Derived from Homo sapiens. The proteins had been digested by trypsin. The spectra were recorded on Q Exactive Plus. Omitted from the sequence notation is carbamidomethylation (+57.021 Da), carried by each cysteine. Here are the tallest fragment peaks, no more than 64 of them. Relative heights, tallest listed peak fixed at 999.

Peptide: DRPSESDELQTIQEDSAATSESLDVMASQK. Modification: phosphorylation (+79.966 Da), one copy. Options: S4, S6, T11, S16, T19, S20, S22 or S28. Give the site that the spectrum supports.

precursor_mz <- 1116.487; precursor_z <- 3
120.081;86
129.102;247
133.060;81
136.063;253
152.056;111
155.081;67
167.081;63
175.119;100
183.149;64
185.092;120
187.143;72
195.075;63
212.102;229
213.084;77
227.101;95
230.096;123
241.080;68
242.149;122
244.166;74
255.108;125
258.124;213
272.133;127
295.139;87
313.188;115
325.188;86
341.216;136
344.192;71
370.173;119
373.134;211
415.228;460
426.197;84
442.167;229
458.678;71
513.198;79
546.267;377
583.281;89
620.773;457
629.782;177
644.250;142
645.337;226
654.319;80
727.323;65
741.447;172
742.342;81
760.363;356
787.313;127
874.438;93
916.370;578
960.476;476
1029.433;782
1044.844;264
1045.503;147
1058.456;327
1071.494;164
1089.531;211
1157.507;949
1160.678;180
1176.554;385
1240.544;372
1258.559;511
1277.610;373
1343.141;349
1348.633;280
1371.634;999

Judged by y3 at 442.167, y4 at 513.198 and y5 at 644.250, the fit is to S28 and not to S22. For y3 at 442.167, y5 at 644.250 and y9 at 1058.456, S28 gives a match and placement on S20 gives none. S28, not T19, is consistent with y3 at 442.167, y5 at 644.250 and y9 at 1058.456. The peptide is DRPSESDELQTIQEDSAATSESLDVMAS(ph)QK, with the modification on S28.

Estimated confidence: secure, 99%
Annotation: y1-H2O at 129.102; int(PS-H2O) at 167.081; int(PS) at 185.092; int(LQ) at 242.149; b2-NH3 at 255.108; b2 at 272.133; y3-H3PO4 at 344.192; int(QED) at 373.134; y4-H3PO4 at 415.228; y3 at 442.167; b8²⁺ at 458.678; y4 at 513.198; y5-H3PO4 at 546.267; b11-H2O²⁺ at 620.773; b11²⁺ at 629.782; y5 at 644.250; y6-H3PO4 at 645.337; y7-H3PO4 at 760.363; b7 at 787.313; b8 at 916.370; y9-H3PO4 at 960.476; b9 at 1029.433; y9 at 1058.456; y10-H3PO4 at 1089.531; b10 at 1157.507; y11-H3PO4 at 1176.554; b11-H2O at 1240.544; b11 at 1258.559; y12-H3PO4 at 1277.610; y13-H3PO4 at 1348.633; b12 at 1371.634